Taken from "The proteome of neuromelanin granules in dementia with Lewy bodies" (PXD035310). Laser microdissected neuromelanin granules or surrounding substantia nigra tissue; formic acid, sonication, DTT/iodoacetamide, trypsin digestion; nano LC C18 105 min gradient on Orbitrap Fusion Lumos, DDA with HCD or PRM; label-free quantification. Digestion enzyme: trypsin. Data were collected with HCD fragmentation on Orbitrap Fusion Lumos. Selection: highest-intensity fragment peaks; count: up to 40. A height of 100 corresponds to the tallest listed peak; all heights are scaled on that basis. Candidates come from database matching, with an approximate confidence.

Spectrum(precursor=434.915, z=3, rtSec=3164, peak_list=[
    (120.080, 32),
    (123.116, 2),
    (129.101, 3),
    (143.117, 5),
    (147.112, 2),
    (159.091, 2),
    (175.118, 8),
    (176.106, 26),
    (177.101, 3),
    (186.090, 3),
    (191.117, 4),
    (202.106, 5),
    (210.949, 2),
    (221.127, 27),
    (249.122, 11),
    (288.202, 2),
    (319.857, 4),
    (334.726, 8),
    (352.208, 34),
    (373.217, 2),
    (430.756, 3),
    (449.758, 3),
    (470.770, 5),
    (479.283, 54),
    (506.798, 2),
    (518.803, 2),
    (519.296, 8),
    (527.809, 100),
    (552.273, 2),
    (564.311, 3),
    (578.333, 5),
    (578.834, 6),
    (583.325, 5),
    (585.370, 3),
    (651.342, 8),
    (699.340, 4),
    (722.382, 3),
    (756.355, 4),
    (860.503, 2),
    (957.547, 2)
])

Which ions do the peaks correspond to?
y1 175.118, y3 373.217, y7 860.503, y7++ 430.756, y8++ 479.283, y8+++ 319.857, y9++ 527.809, y9+++ 352.208, y10++ 578.333, b2 249.122, y8-NH3++ 470.770, y9-H2O++ 518.803, y9-NH3++ 519.296, a2 221.127, imm F 120.080, y10++ isotope 578.834

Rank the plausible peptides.
FTPPAFIRPTR
Probability: 0.99